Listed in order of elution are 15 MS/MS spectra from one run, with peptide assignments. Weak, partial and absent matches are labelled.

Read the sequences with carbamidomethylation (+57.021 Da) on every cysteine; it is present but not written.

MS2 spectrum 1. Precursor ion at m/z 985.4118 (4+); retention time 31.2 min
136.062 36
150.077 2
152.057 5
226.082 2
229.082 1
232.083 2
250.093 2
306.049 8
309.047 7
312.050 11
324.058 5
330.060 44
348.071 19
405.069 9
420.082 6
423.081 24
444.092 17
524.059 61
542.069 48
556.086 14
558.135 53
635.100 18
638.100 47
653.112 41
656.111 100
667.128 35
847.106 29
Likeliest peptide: unidentified

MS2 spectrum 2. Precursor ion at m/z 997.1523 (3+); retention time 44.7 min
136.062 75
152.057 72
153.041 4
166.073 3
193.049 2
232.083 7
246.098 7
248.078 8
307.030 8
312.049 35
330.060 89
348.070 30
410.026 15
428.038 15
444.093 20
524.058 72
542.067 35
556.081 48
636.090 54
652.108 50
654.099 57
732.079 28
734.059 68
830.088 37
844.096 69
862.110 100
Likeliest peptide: unknown

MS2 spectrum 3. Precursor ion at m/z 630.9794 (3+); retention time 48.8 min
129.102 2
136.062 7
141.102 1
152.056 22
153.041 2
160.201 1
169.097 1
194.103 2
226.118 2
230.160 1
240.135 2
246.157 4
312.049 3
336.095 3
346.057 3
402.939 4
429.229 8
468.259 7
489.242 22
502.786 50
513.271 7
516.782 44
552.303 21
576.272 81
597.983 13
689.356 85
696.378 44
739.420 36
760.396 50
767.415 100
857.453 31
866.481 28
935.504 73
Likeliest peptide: no confident match

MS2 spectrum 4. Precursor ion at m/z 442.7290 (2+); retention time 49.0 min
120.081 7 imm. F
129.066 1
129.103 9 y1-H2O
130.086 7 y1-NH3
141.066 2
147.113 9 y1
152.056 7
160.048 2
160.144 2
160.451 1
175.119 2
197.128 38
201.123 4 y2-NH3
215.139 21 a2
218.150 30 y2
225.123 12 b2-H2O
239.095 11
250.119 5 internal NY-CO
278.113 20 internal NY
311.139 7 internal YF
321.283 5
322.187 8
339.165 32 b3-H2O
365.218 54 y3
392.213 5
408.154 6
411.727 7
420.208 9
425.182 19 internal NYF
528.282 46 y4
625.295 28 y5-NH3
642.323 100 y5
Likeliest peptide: ELNYFAK
How sure: 95%
Mods: none
Source protein: Phosphoglycerate kinase 1 (Pgk1, P09411)
Order not shown by the fragments: E1-L2

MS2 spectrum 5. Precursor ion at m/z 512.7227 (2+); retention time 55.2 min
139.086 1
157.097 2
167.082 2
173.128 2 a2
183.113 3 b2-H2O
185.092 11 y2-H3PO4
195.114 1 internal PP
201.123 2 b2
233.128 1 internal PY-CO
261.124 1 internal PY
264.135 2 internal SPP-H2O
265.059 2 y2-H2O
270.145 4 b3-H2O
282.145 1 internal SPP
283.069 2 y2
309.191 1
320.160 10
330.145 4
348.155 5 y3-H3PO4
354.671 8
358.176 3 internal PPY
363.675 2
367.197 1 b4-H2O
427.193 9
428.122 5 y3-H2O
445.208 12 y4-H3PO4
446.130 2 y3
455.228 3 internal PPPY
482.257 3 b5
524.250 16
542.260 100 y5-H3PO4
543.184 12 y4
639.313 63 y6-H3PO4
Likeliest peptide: LSSPPPYS(ph)P
How sure: 98%
Mods: phosphorylation on S8
Source protein: Melan-A (Mlana, Q2TA50)
Order not shown by the fragments: L1-S2, S3-P5, S8-P9

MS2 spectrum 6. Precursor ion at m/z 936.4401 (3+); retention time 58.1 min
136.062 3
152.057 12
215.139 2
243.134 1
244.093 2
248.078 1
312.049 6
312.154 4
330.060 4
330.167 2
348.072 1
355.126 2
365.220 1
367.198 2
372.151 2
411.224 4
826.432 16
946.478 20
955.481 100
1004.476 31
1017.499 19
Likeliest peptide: none found

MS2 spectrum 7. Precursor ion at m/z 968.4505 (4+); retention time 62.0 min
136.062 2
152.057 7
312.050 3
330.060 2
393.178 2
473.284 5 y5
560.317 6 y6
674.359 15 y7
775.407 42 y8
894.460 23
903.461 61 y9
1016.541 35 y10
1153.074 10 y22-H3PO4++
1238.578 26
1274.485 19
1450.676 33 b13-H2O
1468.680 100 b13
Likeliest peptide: ETPSCPKPVQDTQPPES(ph)PVENSEQLLQTNSGAVAR
How sure: 50%
Close rivals: ETPSCPKPVQDTQPPESPVENS(ph)EQLLQTNSGAVAR, probability 10%

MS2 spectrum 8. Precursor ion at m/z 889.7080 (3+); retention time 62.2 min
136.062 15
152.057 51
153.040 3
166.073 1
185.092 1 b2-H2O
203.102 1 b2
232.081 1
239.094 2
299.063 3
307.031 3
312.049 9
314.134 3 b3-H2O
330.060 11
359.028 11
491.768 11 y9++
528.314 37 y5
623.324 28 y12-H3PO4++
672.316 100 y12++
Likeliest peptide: TTEAPCS(ph)PGSQQPPS(ph)PDELPANVK
How sure: 45%
Close rivals: TTEAPCSPGS(ph)QQPPS(ph)PDELPANVK, probability 10%

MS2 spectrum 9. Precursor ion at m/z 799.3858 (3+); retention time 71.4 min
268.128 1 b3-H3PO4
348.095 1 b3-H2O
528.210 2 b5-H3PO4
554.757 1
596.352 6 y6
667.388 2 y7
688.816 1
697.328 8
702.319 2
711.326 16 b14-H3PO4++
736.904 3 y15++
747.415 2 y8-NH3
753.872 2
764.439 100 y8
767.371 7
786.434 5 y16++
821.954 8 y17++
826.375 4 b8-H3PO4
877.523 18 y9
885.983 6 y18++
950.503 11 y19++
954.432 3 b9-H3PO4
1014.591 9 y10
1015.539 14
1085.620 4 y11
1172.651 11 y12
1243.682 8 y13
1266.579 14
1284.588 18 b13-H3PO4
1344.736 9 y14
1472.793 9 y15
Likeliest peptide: S(ph)PTMEQAVQTASAHLPAPAPVGR
How sure: 90%
Close rivals: SPT(ph)MEQAVQTASAHLPAPAPVGR, probability 10%
Mods: phosphorylation on S1
Source protein: Protein LSM14 homolog A (Lsm14a, Q8K2F8)
Order not shown by the fragments: S1-M4, P18-R23

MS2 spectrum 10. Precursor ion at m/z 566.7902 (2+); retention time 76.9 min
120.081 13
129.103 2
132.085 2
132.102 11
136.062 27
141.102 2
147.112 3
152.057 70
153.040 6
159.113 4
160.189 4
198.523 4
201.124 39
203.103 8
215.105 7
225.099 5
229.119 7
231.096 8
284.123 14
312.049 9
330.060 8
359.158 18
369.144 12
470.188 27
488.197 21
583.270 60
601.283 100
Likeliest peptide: not identified

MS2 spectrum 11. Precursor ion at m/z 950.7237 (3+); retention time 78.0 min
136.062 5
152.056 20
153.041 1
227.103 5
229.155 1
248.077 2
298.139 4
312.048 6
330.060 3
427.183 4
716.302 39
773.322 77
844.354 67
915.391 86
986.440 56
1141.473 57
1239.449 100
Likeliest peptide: unknown

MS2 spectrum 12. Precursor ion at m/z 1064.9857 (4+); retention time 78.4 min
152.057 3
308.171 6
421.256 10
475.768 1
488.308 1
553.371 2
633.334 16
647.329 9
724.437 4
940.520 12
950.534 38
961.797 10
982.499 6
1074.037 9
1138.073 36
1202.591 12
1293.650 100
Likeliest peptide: no confident match

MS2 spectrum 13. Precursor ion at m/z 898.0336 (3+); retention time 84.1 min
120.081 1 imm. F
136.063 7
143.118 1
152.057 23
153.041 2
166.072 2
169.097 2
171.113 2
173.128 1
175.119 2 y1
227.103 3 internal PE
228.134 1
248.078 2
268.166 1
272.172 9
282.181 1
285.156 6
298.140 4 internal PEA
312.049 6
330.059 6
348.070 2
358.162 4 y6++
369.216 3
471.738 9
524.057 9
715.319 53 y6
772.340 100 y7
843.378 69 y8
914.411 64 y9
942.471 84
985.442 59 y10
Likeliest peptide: FSFCFS(ph)PEPEAEAQAAAGPGPCER
How sure: 65%
Close rivals: FS(ph)FCFSPEPEAEAQAAAGPGPCER, probability 25%
Source protein: Sequestosome-1 (Sqstm1, Q64337)

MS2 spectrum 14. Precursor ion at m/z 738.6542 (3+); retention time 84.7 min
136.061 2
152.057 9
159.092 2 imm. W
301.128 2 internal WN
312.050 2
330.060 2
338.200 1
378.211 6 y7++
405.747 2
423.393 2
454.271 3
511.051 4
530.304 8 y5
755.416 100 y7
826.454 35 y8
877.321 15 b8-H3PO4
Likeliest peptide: YDS(ph)DDDLAWNIAPQGLQGR
How sure: 60%

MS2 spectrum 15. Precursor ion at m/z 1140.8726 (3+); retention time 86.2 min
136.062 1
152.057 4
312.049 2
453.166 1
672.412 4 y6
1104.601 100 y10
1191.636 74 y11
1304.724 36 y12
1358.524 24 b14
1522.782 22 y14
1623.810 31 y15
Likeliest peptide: S(ph)PAPMHGGNSSSPAPAASITSMLSPSFTPTSVIR
How sure: 30%
Close rivals: SPAPMHGGNSSS(ph)PAPAASITSMLSPSFTPTSVIR, probability 20%; SPAPMHGGNSS(ph)SPAPAASITSMLSPSFTPTSVIR, probability 5%

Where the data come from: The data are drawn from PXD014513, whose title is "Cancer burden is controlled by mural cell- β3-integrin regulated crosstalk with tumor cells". The sample comes from Mus musculus. The study asks how beta3-integrin on mural cells (pericytes) controls paracrine crosstalk with tumor cells. Phosphoproteomes were compared between wild-type and beta3-integrin-null pericytes, and between B16F0 melanoma cells treated for 24 hours with conditioned medium from wild-type or beta3-integrin-null pericytes. Conditions of this sample: extract: TiO2 phosphopeptide enrichment. The sample was digested using trypsin. The mass spectrometer was Q Exactive Plus.